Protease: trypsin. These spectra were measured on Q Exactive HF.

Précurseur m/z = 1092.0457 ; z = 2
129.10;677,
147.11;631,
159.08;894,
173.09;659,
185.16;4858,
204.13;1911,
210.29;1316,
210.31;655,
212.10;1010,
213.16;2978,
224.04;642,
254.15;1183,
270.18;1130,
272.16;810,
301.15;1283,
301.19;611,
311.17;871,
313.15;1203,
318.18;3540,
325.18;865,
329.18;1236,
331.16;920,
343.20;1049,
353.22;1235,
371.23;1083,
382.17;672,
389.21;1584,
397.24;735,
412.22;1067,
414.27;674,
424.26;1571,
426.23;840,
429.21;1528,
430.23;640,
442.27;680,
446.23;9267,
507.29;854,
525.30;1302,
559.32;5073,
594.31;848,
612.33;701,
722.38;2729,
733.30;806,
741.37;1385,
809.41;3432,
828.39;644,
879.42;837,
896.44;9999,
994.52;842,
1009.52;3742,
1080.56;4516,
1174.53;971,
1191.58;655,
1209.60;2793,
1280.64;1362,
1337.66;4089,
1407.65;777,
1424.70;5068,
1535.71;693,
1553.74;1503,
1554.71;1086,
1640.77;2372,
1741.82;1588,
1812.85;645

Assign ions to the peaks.
y1+ at 147.11; y2+ at 204.13; y3+ at 318.18; y4+ at 389.21; y5+ at 446.23; y6+ at 559.32; y7+ at 722.38; y8+ at 809.41; y9+ at 896.44; y10+ at 1009.52; y11+ at 1080.56; y12+ at 1209.60; y13+ at 1280.64; y14+ at 1337.66; y15+ at 1424.70; y16+ at 1553.74; y17+ at 1640.77; y18+ at 1741.82; y19+ at 1812.85; b2+ at 213.16; b3+ at 270.18; b4+ at 371.23; b5+ at 442.27; y1-H2O+ at 129.10; y3-NH3+ at 301.15; y5-NH3+ at 429.21; y9-NH3+ at 879.42; b4-H2O+ at 353.22; b5-H2O+ at 424.26; b6-H2O+ at 525.30; b7-H2O+ at 612.33; a2+ at 185.16; a5+ at 414.27; internal GT at 159.08; internal TA at 173.09; internal IGT-H2O at 254.15; internal IGT at 272.16; internal GTAT at 331.16; internal IGTA at 343.20

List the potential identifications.
* VIGTATSESGAEAISSYLGANGK (confidence 0.99)

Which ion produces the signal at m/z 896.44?
Peak m/z 896.44 -> y9+: the last 9 residues (SSYLGANGK), charge 1+.